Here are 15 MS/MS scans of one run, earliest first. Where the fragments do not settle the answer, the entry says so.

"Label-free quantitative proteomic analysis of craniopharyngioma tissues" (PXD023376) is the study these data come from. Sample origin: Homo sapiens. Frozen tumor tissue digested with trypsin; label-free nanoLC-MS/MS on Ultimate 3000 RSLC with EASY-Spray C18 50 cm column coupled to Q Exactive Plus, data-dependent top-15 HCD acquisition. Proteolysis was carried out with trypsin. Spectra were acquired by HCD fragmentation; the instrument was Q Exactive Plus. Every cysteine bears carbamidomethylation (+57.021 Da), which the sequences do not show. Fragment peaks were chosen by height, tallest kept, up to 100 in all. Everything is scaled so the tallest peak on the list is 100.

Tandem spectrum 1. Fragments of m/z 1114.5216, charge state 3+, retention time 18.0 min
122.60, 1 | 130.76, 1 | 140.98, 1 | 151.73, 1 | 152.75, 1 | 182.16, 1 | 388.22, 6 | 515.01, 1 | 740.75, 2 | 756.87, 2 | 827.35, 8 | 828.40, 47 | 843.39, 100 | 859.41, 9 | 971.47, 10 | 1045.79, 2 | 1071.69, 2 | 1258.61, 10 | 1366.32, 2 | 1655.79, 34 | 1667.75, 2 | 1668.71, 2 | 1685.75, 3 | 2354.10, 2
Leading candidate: unknown

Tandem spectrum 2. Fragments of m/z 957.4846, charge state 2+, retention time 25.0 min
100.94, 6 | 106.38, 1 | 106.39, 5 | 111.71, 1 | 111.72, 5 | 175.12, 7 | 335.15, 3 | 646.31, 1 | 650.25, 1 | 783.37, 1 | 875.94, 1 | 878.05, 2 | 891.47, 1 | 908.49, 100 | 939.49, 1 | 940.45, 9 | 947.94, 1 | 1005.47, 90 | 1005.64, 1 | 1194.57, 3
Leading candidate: no reliable match

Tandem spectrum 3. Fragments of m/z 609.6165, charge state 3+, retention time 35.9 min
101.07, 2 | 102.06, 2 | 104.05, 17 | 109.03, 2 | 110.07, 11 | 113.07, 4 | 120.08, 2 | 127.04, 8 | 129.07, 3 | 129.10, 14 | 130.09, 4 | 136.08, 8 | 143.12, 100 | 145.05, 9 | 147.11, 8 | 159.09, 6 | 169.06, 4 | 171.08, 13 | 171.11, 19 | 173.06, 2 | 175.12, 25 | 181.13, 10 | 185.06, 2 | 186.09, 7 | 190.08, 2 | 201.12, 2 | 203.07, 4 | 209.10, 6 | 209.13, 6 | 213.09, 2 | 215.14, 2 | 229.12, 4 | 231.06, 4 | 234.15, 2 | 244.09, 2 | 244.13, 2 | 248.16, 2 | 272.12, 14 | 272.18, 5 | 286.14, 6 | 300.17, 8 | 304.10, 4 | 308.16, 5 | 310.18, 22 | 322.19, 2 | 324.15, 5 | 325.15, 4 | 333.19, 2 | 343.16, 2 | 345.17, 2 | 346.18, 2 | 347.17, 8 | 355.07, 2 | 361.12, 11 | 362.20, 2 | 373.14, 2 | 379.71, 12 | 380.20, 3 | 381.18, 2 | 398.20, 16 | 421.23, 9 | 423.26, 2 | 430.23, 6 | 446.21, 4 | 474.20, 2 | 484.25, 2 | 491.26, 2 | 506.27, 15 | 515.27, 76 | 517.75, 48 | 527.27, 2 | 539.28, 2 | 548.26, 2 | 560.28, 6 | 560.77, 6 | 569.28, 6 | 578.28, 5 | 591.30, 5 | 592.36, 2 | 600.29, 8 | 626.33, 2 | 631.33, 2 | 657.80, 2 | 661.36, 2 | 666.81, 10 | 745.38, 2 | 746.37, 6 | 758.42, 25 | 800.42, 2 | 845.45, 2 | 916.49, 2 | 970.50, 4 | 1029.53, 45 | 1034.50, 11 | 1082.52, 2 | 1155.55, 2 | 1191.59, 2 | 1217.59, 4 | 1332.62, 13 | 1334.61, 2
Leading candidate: no reliable match

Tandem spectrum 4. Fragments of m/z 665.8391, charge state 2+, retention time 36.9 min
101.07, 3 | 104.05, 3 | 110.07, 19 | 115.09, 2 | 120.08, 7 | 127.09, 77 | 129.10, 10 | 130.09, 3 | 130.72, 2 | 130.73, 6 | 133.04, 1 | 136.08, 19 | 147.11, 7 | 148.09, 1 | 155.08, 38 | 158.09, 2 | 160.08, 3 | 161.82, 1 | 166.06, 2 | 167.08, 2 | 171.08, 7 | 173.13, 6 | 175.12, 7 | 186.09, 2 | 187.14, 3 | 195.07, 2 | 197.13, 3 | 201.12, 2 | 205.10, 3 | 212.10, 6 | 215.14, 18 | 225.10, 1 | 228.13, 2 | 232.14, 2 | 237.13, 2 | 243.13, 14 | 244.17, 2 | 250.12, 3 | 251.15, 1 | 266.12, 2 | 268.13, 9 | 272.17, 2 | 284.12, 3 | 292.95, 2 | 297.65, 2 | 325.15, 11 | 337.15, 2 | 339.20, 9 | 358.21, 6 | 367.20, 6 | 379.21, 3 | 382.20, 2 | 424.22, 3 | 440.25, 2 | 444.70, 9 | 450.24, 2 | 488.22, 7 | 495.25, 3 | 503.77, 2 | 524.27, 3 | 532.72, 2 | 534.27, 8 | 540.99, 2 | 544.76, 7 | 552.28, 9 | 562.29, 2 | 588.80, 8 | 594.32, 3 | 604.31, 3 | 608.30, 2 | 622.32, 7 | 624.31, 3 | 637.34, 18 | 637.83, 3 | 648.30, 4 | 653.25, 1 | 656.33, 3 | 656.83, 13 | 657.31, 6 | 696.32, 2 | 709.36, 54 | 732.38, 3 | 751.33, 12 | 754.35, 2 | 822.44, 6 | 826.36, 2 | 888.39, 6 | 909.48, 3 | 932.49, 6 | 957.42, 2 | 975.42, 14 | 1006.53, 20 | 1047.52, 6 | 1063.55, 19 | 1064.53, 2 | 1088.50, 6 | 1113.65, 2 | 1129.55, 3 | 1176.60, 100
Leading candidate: GPP(+15.99)GPSIP(+15.99)GPP(+15.99)GPR
Conf.: fair, 65%
Alternative assignments: something else (speculative, 35%)
Assigned peaks: 127.09 -> a2, 155.08 -> b2, 158.09 -> y1-NH3, 171.08 -> int(P(+15.99)G), 173.13 -> int(SI-CO), 175.12 -> y1, 201.12 -> int(SI), 250.12 -> b3-H2O, 268.13 -> b3, 272.17 -> y2, 325.15 -> b4, 495.25 -> y10-NH3++, 503.77 -> y10++, 588.80 -> y12++, 594.32 -> a7, 604.31 -> b7-H2O, 622.32 -> b7, 709.36 -> y7, 822.44 -> y8, 909.48 -> y9, 1006.53 -> y10, 1063.55 -> y11, 1176.60 -> y12

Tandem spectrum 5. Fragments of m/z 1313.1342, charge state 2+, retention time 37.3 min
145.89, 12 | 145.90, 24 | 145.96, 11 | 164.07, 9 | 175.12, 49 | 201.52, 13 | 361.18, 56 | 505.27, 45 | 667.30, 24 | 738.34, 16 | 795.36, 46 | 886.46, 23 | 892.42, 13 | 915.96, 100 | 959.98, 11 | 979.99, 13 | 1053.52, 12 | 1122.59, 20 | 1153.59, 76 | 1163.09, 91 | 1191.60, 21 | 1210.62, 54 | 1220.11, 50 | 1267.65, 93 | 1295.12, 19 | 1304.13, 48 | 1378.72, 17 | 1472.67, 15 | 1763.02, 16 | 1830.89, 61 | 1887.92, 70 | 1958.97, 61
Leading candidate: GEGGPP(+15.99)GVAGPPGGSGPAGPP(+15.99)GP(+15.99)QGVKGER
Conf.: speculative, 30%
Alternative assignments: GEGGPP(+15.99)GVAGPPGGSGPAGP(+15.99)P(+15.99)GPQGVKGER (speculative, 5%); something else (fair, 65%)
These differ only in where the modification sits.
Assigned peaks, taking the likeliest candidate: 175.12 -> y1, 361.18 -> y3, 667.30 -> b8, 738.34 -> b9, 795.36 -> b10, 886.46 -> y8, 892.42 -> b11, 915.96 -> y20++, 979.99 -> y22++, 1153.59 -> y11, 1163.09 -> y26++, 1191.60 -> y27++, 1210.62 -> y12, 1220.11 -> y28++, 1304.13 -> parent-H2O++, 1378.72 -> y14, 1472.67 -> b19, 1830.89 -> y20, 1887.92 -> y21, 1958.97 -> y22

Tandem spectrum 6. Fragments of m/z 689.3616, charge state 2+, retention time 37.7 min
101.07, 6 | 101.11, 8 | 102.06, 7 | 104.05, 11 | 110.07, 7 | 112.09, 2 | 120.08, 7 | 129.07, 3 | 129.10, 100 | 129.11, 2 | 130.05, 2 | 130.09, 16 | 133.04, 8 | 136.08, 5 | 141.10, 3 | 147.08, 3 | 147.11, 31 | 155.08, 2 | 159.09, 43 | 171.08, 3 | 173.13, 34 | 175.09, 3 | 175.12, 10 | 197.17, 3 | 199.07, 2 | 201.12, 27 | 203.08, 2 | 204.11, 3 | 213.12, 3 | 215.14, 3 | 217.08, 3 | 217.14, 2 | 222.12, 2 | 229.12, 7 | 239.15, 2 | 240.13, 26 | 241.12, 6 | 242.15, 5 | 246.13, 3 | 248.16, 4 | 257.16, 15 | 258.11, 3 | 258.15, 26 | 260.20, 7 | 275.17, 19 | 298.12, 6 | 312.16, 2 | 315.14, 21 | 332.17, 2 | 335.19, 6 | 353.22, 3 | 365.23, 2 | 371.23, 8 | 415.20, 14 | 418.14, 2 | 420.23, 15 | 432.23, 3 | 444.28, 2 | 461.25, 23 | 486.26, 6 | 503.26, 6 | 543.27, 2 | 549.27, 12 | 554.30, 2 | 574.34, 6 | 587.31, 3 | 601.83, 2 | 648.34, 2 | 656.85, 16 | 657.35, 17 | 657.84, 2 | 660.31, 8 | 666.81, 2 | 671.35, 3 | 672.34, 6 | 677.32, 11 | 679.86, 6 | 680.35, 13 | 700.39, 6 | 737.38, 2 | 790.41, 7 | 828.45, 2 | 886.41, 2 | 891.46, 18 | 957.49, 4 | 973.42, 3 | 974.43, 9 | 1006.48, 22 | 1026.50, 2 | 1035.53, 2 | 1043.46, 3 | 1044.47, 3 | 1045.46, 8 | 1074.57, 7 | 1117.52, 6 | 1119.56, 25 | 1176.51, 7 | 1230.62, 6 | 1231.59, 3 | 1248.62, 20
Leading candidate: KELDTIQECIK selected as M+1
Conf.: firm, 99%
Molecular formula: C58H101N15O21S; Protein: Uveal autoantigen with coiled-coil domains and ankyrin repeats (UACA, Q9BZF9)
Assigned peaks: 101.07 -> imm Q, 101.11 -> a1, 102.06 -> imm E, 129.10 -> y1-H2O, 130.09 -> y1-NH3, 133.04 -> imm C(cam), 147.11 -> y1, 240.13 -> b2-H2O, 241.12 -> b2-NH3, 258.15 -> b2, 260.20 -> y2, 353.22 -> b3-H2O, 371.23 -> b3, 418.14 -> int(QEC), 420.23 -> y3, 486.26 -> b4, 549.27 -> y4, 587.31 -> b5, 660.31 -> y5-NH3, 677.32 -> y5, 679.86 -> parent-H2O++, 680.35 -> parent-NH3++, 700.39 -> b6, 790.41 -> y6, 828.45 -> b7, 891.46 -> y7, 957.49 -> b8, 1006.48 -> y8, 1117.52 -> b9, 1119.56 -> y9, 1230.62 -> b10, 1231.59 -> y10-NH3, 1248.62 -> y10

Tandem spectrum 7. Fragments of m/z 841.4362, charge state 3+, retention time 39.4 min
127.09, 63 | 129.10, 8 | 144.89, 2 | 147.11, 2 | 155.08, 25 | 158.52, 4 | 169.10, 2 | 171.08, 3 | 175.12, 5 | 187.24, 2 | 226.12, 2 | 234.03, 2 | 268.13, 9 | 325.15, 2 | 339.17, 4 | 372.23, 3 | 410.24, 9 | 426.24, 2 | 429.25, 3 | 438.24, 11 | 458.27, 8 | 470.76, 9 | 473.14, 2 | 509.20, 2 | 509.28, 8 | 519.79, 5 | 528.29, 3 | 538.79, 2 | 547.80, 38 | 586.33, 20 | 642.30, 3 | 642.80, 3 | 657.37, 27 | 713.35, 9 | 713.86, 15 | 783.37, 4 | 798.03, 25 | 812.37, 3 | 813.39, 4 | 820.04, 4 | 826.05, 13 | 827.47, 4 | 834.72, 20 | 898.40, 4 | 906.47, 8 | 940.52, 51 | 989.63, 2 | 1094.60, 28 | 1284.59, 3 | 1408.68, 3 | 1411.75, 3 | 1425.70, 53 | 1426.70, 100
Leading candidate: not identified

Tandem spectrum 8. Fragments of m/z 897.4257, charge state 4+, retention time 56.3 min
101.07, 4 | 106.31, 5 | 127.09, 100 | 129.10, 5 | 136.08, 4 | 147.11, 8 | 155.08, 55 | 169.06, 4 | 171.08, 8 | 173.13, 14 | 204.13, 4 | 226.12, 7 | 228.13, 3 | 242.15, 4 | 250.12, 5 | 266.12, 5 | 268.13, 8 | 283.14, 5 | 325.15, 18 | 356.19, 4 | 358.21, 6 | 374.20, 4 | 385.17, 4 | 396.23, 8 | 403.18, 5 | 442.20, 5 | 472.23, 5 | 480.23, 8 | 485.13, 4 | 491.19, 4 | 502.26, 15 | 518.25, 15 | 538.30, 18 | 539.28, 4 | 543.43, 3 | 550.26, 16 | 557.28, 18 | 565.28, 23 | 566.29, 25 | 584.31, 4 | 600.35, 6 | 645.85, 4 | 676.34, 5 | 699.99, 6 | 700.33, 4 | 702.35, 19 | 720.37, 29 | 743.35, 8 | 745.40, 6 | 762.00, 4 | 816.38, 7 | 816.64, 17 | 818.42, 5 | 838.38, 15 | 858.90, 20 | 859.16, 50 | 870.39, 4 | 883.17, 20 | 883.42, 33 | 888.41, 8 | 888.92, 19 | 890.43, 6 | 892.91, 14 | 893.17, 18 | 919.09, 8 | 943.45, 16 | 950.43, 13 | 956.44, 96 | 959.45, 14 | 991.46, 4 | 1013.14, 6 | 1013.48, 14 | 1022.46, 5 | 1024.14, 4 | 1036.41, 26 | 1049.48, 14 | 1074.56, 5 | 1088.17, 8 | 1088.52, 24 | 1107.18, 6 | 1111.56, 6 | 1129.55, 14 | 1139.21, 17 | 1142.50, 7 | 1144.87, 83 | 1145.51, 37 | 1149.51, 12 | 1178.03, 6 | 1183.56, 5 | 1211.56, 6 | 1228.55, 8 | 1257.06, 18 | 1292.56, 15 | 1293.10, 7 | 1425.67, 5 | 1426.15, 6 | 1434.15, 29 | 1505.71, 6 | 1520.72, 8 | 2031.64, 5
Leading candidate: GPP(+15.99)GPQGLP(+15.99)GLAGTAGEP(+15.99)GRDGNPGSDGLP(+15.99)GRDGSP(+15.99)GGK
Conf.: tentative, 60%
Alternative assignments: something else (tentative, 40%)
Assigned peaks: 101.07 -> imm Q, 127.09 -> a2, 129.10 -> y1-H2O, 147.11 -> y1, 155.08 -> b2, 171.08 -> int(P(+15.99)G), 204.13 -> y2, 226.12 -> int(PQ), 242.15 -> int(GLA), 250.12 -> b3-H2O, 268.13 -> b3, 283.14 -> int(GPQ), 325.15 -> b4, 356.19 -> y4-H2O, 374.20 -> y4, 396.23 -> int(PQGL), 442.20 -> int(P(+15.99)GRD), 480.23 -> y10++, 518.25 -> y6, 550.26 -> b6, 565.28 -> y12++, 566.29 -> int(P(+15.99)GPQGL), 699.99 -> y22+++, 702.35 -> b8-H2O, 720.37 -> b8, 743.35 -> y16++, 762.00 -> y24+++, 816.38 -> b9-NH3, 838.38 -> y27+++, 858.90 -> y37++++, 859.16 -> y37++++ M+1, 883.17 -> y38++++, 883.42 -> y38++++ M+1, 890.43 -> b10, 892.91 -> parent-H2O++++, 893.17 -> parent-NH3++++, 956.44 -> y31+++, 959.45 -> y10, 1013.14 -> y33+++, 1013.48 -> y33+++ M+1, 1049.48 -> y22++, 1074.56 -> b12, 1088.17 -> y35+++, 1088.52 -> y35+++ M+1, 1107.18 -> y36+++, 1111.56 -> y12-H2O, 1129.55 -> y12, 1142.50 -> y24++, 1144.87 -> y37+++, 1178.03 -> y25++, 1228.55 -> y26++, 1257.06 -> y27++, 1292.56 -> y28++, 1434.15 -> y31++

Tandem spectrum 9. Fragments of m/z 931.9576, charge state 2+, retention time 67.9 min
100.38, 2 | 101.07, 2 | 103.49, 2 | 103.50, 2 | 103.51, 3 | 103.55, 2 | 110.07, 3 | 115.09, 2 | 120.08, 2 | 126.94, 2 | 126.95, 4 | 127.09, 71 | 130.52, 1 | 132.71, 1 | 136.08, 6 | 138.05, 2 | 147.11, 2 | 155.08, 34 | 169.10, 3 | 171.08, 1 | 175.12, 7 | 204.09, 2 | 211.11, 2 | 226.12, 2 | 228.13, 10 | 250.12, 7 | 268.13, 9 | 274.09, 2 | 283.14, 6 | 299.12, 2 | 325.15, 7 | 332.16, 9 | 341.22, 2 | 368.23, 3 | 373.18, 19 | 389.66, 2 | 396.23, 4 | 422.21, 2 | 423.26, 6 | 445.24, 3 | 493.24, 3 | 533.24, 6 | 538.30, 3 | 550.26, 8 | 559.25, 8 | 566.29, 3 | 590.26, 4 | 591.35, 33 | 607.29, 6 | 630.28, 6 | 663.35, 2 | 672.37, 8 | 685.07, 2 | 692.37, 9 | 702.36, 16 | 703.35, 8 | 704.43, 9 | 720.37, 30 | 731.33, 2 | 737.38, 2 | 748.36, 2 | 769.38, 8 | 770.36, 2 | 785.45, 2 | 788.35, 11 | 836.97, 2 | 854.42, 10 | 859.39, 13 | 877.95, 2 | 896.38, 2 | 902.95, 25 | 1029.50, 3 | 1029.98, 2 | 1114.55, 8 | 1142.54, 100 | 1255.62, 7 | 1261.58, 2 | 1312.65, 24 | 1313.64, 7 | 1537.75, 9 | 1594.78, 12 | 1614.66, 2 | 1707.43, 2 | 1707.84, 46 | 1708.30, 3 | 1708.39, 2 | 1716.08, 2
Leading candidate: none found

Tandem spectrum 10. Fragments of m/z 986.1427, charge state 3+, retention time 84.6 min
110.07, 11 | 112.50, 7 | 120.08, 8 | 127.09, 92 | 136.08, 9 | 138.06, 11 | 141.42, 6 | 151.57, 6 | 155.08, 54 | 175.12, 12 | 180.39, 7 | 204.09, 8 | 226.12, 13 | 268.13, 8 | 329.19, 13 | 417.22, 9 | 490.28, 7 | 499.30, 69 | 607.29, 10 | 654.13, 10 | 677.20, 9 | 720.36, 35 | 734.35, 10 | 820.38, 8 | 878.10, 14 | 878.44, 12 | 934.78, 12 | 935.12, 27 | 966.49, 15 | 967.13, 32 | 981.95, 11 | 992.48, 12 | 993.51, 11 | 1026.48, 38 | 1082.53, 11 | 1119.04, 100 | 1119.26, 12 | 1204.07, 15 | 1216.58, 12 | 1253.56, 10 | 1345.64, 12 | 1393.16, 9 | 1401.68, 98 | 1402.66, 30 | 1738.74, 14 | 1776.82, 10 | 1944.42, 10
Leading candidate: GPP(+15.99)GPQGLP(+15.99)GLAGTAGEP(+15.99)GRDGNPGSDGLPGR
Conf.: speculative, 30%
Alternative assignments: GPP(+15.99)GPQGLP(+15.99)GLAGTAGEPGRDGNP(+15.99)GSDGLPGR (speculative, 5%); something else (fair, 65%)
These differ only in where the modification sits.
Assigned peaks, taking the likeliest candidate: 127.09 -> a2, 155.08 -> b2, 175.12 -> y1, 226.12 -> int(PQ), 268.13 -> b3, 329.19 -> y3, 499.30 -> y5, 607.29 -> b7, 720.36 -> b8, 734.35 -> y15++, 934.78 -> y30+++, 935.12 -> y30+++ M+1, 967.13 -> y31+++, 1026.48 -> y11, 1119.04 -> y24++, 1204.07 -> y26++, 1393.16 -> y30-NH3++, 1401.68 -> y30++

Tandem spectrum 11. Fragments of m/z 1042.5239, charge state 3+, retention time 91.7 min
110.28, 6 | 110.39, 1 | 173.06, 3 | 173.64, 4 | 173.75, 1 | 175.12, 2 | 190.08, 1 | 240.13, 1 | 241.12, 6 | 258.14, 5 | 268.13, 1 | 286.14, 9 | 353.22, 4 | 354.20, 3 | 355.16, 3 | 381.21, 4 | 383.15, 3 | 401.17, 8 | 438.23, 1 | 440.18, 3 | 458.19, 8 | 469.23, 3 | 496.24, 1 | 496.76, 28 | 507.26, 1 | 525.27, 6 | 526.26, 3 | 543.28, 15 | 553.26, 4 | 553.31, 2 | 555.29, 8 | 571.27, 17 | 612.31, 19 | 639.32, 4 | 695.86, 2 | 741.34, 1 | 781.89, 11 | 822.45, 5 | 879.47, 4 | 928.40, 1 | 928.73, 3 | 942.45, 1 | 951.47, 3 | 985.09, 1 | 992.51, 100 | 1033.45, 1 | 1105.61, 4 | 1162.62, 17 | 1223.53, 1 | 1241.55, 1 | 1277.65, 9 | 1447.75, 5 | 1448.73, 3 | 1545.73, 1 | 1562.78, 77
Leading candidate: CQLGDRLNIEVDAAPPVDLTRVLEEM(+15.99)R
Conf.: tentative, 50%
Alternative assignments: something else (tentative, 50%)
Assigned peaks: 175.12 -> y1, 525.27 -> y8++, 639.32 -> y10++, 1162.62 -> y9, 1277.65 -> y10

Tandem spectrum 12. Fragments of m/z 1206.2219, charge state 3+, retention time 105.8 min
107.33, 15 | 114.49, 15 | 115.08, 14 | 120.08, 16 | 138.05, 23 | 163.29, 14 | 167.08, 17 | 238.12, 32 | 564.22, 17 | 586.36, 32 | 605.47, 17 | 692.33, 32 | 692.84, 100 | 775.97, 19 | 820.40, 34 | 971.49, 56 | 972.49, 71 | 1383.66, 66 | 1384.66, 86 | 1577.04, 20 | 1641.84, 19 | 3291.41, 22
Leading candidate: QEN(+0.98)ESGYERRPLEMEQQQAYRPEMKTEMK
Conf.: speculative, 15%
Alternative assignments: QENESGYERRPLEMEQQQAYRPEMKTEMK selected as M+1 (speculative, 15%); QENESGYERRPLEMEQ(+0.98)QQAYRPEMKTEMK (speculative, 5%); something else (fair, 65%)
The extra dalton could be deamidation or an isotope peak.
Assigned peaks, taking the likeliest candidate: 692.33 -> y11++, 820.40 -> y13++, 1383.66 -> y11, 1384.66 -> y11 M+1

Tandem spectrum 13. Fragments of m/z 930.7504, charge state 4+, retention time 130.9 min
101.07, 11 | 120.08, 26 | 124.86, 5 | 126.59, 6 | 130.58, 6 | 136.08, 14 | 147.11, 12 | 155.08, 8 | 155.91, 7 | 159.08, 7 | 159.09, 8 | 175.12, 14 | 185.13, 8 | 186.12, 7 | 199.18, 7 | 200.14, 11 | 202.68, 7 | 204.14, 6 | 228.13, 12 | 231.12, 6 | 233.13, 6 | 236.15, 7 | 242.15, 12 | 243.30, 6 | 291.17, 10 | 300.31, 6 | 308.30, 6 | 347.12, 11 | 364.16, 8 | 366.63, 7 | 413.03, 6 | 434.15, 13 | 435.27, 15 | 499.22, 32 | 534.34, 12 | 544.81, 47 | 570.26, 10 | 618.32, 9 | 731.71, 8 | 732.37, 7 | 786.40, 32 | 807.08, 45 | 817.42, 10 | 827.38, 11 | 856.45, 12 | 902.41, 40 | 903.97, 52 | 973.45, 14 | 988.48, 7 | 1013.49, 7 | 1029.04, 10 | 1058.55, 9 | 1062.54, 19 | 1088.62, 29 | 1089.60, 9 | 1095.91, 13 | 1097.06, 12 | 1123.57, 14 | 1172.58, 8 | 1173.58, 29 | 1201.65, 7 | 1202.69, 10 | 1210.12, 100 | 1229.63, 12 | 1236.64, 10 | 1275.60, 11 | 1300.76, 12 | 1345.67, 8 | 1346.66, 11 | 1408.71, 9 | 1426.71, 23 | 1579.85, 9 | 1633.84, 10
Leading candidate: LALHVLQQQGLVPEHVESRPLYSPLQPDIEQGK selected as M+1
Conf.: fair, 75%
Alternative assignments: LALHVLQQ(+0.98)QGLVPEHVESRPLYSPLQPDIEQGK (speculative, 5%); LALHVLQ(+0.98)QQGLVPEHVESRPLYSPLQPDIEQGK (speculative, 5%); something else (speculative, 15%)
Protein: Dysferlin (DYSF, O75923)
Assigned peaks, taking the likeliest candidate: 101.07 -> imm Q, 136.08 -> imm Y, 147.11 -> y1, 185.13 -> b2, 186.12 -> y2-H2O, 204.14 -> y2, 231.12 -> y4++, 364.16 -> int(PEH), 435.27 -> b4, 534.34 -> b5, 544.81 -> b10++, 731.71 -> y19+++, 786.40 -> y7, 807.08 -> y21+++, 1088.62 -> b10, 1097.06 -> y19++, 1210.12 -> y21++, 1300.76 -> b12, 1408.71 -> y25++, 1633.84 -> y29-H2O++

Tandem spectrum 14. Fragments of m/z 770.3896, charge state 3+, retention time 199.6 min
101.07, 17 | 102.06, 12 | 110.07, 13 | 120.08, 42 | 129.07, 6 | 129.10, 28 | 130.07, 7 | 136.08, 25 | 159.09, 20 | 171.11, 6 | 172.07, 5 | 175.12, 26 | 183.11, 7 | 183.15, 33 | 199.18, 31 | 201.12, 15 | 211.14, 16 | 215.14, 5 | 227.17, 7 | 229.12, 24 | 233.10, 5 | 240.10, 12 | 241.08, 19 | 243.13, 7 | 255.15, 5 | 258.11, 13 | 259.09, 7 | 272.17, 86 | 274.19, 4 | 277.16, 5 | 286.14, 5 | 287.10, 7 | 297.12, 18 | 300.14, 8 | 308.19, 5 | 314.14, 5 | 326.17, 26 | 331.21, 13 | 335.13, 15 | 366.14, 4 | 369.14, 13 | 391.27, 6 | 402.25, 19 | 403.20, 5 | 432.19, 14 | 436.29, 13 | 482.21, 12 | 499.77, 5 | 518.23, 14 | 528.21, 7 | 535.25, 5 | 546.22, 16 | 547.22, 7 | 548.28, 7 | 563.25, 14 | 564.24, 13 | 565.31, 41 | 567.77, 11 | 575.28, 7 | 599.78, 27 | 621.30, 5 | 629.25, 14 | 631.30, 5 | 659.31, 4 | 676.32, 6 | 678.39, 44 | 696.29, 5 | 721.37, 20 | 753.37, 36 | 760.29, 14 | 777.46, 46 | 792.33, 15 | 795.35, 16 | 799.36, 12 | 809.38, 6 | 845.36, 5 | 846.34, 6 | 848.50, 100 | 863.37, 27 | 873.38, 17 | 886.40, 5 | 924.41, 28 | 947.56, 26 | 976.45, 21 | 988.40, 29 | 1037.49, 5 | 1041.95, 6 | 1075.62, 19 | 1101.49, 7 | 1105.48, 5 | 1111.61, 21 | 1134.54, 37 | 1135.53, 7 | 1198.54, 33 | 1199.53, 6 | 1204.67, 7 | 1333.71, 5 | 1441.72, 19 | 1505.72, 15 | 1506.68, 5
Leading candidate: no peptide assigned

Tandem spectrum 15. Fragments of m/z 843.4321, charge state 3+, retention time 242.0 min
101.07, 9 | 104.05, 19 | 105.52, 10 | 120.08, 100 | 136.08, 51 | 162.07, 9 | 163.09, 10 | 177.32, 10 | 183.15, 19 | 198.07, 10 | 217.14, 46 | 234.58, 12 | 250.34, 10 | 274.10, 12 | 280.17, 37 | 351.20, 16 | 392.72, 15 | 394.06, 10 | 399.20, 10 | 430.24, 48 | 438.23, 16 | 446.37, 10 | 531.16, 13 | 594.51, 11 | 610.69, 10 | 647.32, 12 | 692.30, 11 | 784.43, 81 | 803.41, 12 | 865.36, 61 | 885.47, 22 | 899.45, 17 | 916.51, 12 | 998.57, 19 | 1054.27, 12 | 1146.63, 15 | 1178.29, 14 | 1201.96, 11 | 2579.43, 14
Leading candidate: MLYDDAGVPISAM(+15.99)FITPGVTPWK selected as M+3
Conf.: tentative, 45%
Alternative assignments: MLYDDAGVP(+15.99)ISAMFITPGVTPWK selected as M+3 (speculative, 15%); something else (tentative, 40%)
These differ only in where the modification sits.
Assigned peaks, taking the likeliest candidate: 104.05 -> imm M, 120.08 -> imm F, 136.08 -> imm Y, 217.14 -> a2, 392.72 -> y7++, 430.24 -> y3, 784.43 -> y7, 865.36 -> b8, 885.47 -> y8, 998.57 -> y9